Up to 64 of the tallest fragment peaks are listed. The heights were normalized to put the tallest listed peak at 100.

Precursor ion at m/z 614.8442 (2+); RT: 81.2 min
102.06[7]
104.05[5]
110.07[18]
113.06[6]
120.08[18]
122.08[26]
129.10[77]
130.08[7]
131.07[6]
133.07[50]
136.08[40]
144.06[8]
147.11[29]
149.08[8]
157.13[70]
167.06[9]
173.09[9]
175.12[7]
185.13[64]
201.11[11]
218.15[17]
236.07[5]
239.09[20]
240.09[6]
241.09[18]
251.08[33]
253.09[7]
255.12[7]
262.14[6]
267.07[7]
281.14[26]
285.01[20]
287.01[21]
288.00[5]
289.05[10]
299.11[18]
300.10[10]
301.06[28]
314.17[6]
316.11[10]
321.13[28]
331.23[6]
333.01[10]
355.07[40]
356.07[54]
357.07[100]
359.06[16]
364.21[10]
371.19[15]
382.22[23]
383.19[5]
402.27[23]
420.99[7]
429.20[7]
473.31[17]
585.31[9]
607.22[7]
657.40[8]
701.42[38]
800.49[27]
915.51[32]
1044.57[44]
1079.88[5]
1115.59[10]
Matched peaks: [(147.11, "y1 +K"), (218.15, "y2 +A"), (331.23, "y3 +I"), (402.27, "y4 +A"), (473.31, "y5 +A"), (701.42, "y7 +DL"), (800.49, "y8 +V"), (915.51, "y9 +D"), (1044.57, "y10 +E"), (1115.59, "y11 +A"), (314.17, "b3 +LAE"), (429.20, "b4 +D"), (129.10, "y1-H2O"), (157.13, "a2"), (316.11, "int. AED"), (371.19, "int. DLAA"), (102.06, "imm. E")]
Leading candidate: LAEDVDLAAIAK
ID confidence: 0.99
PTMs: none | Molecular formula: C54H93N13O19 | Calculated mass: 1227.6711 Da | Error: +2.3 ppm | Share of listed intensity explained: 34% | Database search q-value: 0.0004

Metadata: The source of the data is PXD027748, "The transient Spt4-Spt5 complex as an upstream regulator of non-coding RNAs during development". The sample was prepared from Paramecium tetraurelia. The study examines the role of the Spt4-Spt5 elongation complex in germline non-coding transcription during meiosis in Paramecium tetraurelia. Cells expressing 3xFLAG-tagged Spt4mB or Spt5m, and control cells, were harvested at the start of the sexual cycle, and anti-FLAG pull-downs were analysed by mass spectrometry to identify interacting proteins. Peptides were produced with trypsin as the protease. MS instrument: Q Exactive.